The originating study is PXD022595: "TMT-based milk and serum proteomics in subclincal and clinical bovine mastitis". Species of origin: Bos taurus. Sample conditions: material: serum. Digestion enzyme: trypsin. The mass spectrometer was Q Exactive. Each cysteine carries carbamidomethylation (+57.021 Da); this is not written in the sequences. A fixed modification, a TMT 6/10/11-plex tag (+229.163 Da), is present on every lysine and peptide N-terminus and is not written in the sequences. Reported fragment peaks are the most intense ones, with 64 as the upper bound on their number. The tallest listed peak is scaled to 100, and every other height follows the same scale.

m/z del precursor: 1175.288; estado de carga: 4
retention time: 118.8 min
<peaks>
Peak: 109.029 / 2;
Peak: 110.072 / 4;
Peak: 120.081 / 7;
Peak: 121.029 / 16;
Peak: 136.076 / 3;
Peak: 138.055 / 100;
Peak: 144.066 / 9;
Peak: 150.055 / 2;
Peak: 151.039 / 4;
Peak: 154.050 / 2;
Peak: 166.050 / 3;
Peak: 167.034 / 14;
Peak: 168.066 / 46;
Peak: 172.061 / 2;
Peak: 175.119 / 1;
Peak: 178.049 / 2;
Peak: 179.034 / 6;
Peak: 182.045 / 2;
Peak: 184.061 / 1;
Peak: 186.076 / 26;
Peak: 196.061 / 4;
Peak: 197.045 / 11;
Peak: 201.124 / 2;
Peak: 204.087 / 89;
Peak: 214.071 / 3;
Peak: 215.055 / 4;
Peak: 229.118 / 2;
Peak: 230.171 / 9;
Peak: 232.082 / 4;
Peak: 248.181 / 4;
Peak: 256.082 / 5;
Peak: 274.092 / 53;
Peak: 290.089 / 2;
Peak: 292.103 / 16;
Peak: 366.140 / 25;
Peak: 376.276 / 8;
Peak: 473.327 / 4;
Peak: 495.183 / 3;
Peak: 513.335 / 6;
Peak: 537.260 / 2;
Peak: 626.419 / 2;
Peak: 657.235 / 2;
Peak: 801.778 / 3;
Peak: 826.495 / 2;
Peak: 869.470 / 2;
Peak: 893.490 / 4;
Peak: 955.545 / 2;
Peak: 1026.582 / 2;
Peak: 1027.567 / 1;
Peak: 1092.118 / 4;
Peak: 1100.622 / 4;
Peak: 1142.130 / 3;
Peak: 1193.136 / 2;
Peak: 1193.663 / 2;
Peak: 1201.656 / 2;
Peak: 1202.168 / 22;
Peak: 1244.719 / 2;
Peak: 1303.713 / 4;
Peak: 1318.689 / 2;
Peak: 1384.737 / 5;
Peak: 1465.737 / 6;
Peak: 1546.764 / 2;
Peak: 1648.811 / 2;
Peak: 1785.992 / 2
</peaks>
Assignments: 376.276: y1 +K, 513.335: y2 +H, 626.419: y3 +I, 826.495: y5 +AE, 955.545: y6 +E, 1026.582: y7 +A, 138.055: oxonium HexNAc fragment, 144.066: oxonium HexNAc fragment, 168.066: oxonium HexNAc-2H2O, 186.076: oxonium HexNAc-H2O, 204.087: oxonium HexNAc, 274.092: oxonium NeuAc-H2O, 292.103: oxonium NeuAc, 366.140: oxonium HexHexNAc, 657.235: oxonium HexHexNAcNeuAc, 801.778: Y1³⁺, 869.470: Y2³⁺, 1100.622: Y0²⁺, 1202.168: Y1²⁺, 1303.713: Y2²⁺, 1384.737: Y3²⁺, 110.072: imm. H, 120.081: imm. F, 230.171: intact tag
Proposed sequence: GLGFN(+2495.87)LTELAEAEIHK via the M+2 peak
Estimated probability: 90%
Theoretical neutral mass: 4695.0984 Da | Matched intensity: 76% | Bond coverage: 6 of 15 | Order not fixed by the main ion series: G1-L9, A12-E13